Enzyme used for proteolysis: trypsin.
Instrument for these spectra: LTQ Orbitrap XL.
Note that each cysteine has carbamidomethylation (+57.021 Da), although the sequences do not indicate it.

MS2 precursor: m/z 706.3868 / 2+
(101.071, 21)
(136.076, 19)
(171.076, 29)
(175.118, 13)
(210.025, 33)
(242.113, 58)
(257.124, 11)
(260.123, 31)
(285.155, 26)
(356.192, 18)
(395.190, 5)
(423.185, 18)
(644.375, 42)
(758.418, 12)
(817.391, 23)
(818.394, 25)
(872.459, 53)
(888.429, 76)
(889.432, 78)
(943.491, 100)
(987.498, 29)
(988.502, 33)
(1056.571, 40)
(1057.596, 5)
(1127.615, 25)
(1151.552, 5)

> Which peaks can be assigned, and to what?
| m/z | ion |
|---|---|
| 175.118 | y(1) |
| 644.375 | y(6) |
| 758.418 | y(7) |
| 872.459 | y(8) |
| 943.491 | y(9) |
| 1056.571 | y(10) |
| 1127.615 | y(11) |
| 285.155 | b(3) |
| 356.192 | b(4) |
| 257.124 | internal-GQA |
| 101.071 | immonium Q |

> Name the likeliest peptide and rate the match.
VGQALANNPASTLR
Estimated probability: 99%
Apparently also in the isolation window: STAYVASAEHFAR, charge 2, m/z 705.34; its peaks: b(3) 260.123, b(4) 423.185, y(7) 817.391, y(8) 888.429, y(9) 987.498